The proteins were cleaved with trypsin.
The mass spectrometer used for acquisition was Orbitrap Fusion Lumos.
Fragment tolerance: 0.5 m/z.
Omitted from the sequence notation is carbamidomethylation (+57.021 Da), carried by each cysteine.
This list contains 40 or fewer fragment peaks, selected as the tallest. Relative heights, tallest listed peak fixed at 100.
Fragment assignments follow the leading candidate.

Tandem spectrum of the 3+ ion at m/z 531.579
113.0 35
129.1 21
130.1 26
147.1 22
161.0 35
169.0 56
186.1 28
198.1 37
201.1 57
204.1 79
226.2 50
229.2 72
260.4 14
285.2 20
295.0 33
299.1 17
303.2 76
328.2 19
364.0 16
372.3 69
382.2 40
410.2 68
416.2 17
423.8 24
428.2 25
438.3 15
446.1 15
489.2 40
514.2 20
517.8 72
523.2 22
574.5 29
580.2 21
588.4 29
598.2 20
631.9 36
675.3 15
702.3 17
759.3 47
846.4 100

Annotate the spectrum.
{"y1-H2O": 129.1, "y1-NH3": 130.1, "y1": 147.1, "b2-H2O": 169.0, "b3-H2O": 226.2, "y3": 372.3, "y8^2": 423.8, "b5-H2O": 428.2, "b5 or b10^2": 446.1, "y9^2": 489.2, "y10^2": 517.8, "y11^2": 574.5, "y5": 588.4, "b7-H2O": 598.2, "y12^2": 631.9, "y13^2": 675.3, "y6": 702.3, "y7": 759.3, "y8": 846.4}

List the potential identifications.
EGGSDLGMSGNSEPKK, 0.99